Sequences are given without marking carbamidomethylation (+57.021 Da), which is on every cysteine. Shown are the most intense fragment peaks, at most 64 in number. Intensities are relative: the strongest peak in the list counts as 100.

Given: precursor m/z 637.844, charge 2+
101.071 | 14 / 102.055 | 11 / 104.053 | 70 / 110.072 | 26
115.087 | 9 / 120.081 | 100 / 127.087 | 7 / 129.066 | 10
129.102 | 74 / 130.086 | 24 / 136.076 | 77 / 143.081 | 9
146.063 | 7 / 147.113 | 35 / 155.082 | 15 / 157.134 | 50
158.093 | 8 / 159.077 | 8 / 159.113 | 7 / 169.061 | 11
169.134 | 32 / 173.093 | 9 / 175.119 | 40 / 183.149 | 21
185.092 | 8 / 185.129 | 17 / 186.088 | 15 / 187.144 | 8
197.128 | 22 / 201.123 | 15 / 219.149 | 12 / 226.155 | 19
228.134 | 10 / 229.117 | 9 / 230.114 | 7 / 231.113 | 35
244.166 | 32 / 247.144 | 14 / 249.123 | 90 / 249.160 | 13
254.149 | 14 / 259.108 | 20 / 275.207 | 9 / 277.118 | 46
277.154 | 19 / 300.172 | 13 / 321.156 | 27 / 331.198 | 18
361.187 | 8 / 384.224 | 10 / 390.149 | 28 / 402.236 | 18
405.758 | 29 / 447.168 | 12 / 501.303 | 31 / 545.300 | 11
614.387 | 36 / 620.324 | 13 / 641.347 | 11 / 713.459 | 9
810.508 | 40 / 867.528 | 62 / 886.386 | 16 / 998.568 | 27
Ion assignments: a1 102.055, imm. M 104.053, imm. F 120.081, int(GP-CO) 127.087, y1-H2O 129.102, y1-NH3 130.086, y1 147.113, int(GP) 155.082, int(AS) 159.077, int(PV-CO) 169.134, int(SP) 185.092, int(PV) 197.128, y2-H2O 226.155, y2 244.166, a2 249.123, int(GPV) 254.149, b2-H2O 259.108, b2 277.118, y3 331.198, y4-H2O 384.224, b3-H2O 390.149, y4 402.236, y8 2+ 405.758, b4-H2O 447.168, y5 501.303, y6 614.387, y7 713.459, y8 810.508, y9 867.528, y10 998.568
Leading candidate: EFMGPVIVASPK
Conf.: very strong, 99%
Molecular formula: C59H95N13O16S
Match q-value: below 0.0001
Species: Nematostella vectensis
Residues whose order the peaks leave open: E1-F2

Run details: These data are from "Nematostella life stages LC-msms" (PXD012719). Organism: Nematostella vectensis. The enzyme used for digestion was trypsin. Run on Q Exactive, fragmented with HCD.